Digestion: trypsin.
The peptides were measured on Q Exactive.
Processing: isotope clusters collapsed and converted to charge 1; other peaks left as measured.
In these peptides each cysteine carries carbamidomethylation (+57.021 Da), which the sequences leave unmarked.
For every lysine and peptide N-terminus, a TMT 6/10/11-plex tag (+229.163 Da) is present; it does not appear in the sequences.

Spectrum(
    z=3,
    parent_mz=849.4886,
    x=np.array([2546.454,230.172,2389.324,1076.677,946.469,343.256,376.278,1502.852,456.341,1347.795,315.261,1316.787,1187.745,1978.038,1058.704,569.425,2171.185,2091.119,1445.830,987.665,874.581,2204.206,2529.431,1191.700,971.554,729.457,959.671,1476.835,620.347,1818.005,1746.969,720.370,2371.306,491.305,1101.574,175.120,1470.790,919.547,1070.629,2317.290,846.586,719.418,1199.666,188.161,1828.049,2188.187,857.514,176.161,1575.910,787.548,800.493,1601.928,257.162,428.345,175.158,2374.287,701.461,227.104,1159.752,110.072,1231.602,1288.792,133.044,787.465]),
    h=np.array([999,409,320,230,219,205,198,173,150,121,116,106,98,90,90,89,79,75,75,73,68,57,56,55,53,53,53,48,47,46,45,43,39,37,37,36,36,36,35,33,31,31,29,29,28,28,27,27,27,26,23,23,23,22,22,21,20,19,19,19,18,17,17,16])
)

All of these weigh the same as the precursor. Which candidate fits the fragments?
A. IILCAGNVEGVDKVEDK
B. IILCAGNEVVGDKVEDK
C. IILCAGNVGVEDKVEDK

(A)
Totals of matched b and y ions: 26 for A, 24 for B and 24 for C.

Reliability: 99%
Ions assigned:
| m/z | ion |
|---|---|
| 376.278 | y1 |
| 491.305 | y2 |
| 620.347 | y3 |
| 719.418 | y4 |
| 1076.677 | y5 |
| 1191.700 | y6 |
| 1347.795 | y8 |
| 1476.835 | y9 |
| 1575.910 | y10 |
| 1746.969 | y12 |
| 1818.005 | y13 |
| 1978.038 | y14 |
| 2091.119 | y15 |
| 2204.206 | y16 |
| 343.256 | b1 |
| 456.341 | b2 |
| 569.425 | b3 |
| 729.457 | b4 |
| 800.493 | b5 |
| 857.514 | b6 |
| 971.554 | b7 |
| 1070.629 | b8 |
| 1199.666 | b9 |
| 1470.790 | b12 |
| 1828.049 | b13 |
| 2171.185 | b16 |
| 315.261 | a1 |
| 428.345 | a2 |
| 701.461 | a4 |
| 2546.454 | p |
| 133.044 | imm C(cam) |
| 230.172 | tag ion |